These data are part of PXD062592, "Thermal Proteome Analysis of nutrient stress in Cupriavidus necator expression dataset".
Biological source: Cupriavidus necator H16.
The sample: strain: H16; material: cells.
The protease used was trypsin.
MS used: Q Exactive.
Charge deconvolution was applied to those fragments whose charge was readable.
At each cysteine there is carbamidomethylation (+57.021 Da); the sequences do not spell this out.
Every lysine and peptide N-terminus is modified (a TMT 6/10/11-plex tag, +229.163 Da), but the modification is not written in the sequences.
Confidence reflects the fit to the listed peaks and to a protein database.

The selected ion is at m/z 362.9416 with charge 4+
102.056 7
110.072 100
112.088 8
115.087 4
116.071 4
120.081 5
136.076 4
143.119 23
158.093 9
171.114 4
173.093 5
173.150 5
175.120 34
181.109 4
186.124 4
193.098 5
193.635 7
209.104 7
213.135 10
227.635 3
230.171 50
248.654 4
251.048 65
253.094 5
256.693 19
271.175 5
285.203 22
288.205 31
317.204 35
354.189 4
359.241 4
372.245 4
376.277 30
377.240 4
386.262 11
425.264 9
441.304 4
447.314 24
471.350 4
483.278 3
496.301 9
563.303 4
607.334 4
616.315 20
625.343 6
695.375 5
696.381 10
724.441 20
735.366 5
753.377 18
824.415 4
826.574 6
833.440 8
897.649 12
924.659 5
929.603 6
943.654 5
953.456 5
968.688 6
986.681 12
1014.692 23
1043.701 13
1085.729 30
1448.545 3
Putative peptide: SPSDHAEAHLR
Confidence in the match: 0.99
Chemical formula: C58[13C]4H98N19[15N]O20
Mass error: +0.1 ppm
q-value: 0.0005
Order not fixed by the main ion series: P2-D4
Assignments:
102.056  imm. E
110.072  imm. H
112.088  imm. R-NH3
158.093  y(1)-NH3
175.120  y(1)
181.109  internal-HA-CO
209.104  internal-HA
213.135  y(3)++
230.171  tag ion
248.654  y(4)++
253.094  internal-DH
271.175  y(2)-NH3
288.205  y(2)
317.204  b(1)
386.262  a(2)
425.264  y(3)
483.278  b(3)-H2O
496.301  y(4)
607.334  y(5)-H2O
616.315  b(4)
625.343  y(5)
696.381  y(6)
735.366  b(5)-H2O
753.377  b(5)
824.415  b(6)
833.440  y(7)
953.456  b(7)